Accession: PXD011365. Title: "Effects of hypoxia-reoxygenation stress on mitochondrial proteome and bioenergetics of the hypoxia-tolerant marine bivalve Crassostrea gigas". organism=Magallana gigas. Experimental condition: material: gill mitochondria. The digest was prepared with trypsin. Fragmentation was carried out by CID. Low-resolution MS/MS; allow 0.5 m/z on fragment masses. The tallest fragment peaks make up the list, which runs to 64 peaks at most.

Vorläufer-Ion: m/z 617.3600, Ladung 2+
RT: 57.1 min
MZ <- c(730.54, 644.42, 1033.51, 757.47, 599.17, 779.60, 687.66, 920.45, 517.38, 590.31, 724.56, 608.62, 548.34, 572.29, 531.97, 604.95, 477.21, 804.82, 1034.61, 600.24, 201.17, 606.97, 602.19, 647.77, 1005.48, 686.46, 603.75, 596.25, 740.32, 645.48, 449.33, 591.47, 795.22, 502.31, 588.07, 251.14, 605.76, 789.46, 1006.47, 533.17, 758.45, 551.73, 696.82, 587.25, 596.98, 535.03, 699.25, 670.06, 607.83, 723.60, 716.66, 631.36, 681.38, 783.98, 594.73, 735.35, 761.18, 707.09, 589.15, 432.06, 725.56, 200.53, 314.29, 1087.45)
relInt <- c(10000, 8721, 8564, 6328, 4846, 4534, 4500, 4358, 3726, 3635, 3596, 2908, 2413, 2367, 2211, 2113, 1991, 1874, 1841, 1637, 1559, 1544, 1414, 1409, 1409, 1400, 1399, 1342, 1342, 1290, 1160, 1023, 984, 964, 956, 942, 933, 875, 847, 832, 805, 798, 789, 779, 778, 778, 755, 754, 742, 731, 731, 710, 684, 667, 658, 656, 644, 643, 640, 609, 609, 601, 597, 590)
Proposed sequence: TVLYIPTEGLK - 99%
Modified residues: none | Formula: C58H96N12O17 | Theoretical neutral mass: 1232.7016 Da | Bond coverage: 5 of 10 | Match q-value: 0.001 | Precursor neutral mass: 1232.705 Da | Order not shown by the fragments: T1-V2, P6-L10
Labelled peaks: {"b2": 201.17, "b3": 314.29, "a4": 449.33, "b4": 477.21, "y9^2+": 517.38, "b5-H2O": 572.29, "b5": 590.31, "b5 isotope": 591.47, "parent-H2O^2+": 608.62, "y6": 644.42, "y6 isotope": 645.48, "y7": 757.47, "y7 isotope": 758.45, "y8": 920.45, "y9": 1033.51, "y9 isotope": 1034.61, "b10": 1087.45}